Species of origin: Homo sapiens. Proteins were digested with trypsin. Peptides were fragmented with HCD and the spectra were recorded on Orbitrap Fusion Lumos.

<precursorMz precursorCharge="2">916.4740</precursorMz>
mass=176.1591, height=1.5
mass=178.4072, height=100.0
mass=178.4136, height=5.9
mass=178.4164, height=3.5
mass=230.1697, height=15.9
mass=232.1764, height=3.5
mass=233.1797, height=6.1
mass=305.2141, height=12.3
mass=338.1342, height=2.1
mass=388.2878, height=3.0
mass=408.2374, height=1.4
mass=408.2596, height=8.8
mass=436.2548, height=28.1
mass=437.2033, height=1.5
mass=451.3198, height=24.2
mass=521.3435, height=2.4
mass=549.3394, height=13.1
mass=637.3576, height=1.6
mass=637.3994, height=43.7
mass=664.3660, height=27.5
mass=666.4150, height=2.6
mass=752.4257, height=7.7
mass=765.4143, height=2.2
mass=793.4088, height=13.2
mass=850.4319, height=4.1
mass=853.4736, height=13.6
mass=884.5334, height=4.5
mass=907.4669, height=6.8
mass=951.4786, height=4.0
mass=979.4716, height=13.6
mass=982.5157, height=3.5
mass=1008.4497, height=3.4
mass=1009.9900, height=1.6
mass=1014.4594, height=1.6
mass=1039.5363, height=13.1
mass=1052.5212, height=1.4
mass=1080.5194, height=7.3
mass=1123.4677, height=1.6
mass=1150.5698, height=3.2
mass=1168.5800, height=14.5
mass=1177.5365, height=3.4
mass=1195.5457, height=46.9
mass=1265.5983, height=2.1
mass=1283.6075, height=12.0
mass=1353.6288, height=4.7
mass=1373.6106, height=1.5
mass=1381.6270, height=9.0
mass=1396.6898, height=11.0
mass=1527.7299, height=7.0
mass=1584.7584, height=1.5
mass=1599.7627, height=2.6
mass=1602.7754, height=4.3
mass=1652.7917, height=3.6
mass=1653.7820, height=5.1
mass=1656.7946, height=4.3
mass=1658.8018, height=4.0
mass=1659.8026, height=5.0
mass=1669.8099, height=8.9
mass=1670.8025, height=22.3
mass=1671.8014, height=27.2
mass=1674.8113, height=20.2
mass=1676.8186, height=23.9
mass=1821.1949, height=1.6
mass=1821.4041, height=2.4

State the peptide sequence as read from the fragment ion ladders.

A precursor at m/z 916.4740 with charge 2+ means a neutral mass of 1830.933 Da.

y ions, from the C-terminus, starting at water plus a proton (19.018):
y1 451.3198: +432.3020 = K(+304.21)
y2 637.3994: +186.0796 = W
y3 752.4257: +115.0263 = D
y4 853.4736: +101.0479 = T
y5 982.5157: +129.0421 = E
y6 1039.5363: +57.0206 = G
y7 1168.5800: +129.0437 = E
y8 1283.6075: +115.0275 = D
y9 1396.6898: +113.0823 = L/I
From the final y ion to the whole peptide (MH+): 435.25 = M with the terminal +304.21

Beginning at a proton (1.007), read the b ions from the N-terminus:
b1 436.2548: +435.2475 = M with the terminal +304.21
b2 549.3394: +113.0846 = L/I
b3 664.3660: +115.0266 = D
b4 793.4088: +129.0428 = E
b5 850.4319: +57.0231 = G
b6 979.4716: +129.0397 = E
b7 1080.5194: +101.0478 = T
b8 1195.5457: +115.0263 = D
b9 1381.6270: +186.0813 = W
From the final b ion to the full peptide (MH+, water subtracted): 432.30 = K(+304.21)

Result: (+304.21)-MIDEGETDWK(+304.21), 1830.932 Da (calculated). These steps cannot tell L from I.

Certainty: very high
Peak annotations: 1195.55 b(8); 637.40 y(2); 436.25 b(1); 664.37 b(3); 451.32 y(1); 1168.58 y(7); 979.47 b(6); 853.47 y(4); 793.41 b(4); 1039.54 y(6); 549.34 b(2); 305.21 intact tag; 1283.61 y(8); 1396.69 y(9); 1381.63 b(9); 408.26 a(1); 752.43 y(3); 1080.52 b(7); 907.47 prec-H2O^2; 1353.63 a(9); 850.43 b(5); 951.48 a(6); 982.52 y(5); 1177.54 b(8)-H2O; 1150.57 y(7)-H2O; 521.34 a(2); 765.41 a(4); 1265.60 y(8)-H2O; 1052.52 a(7)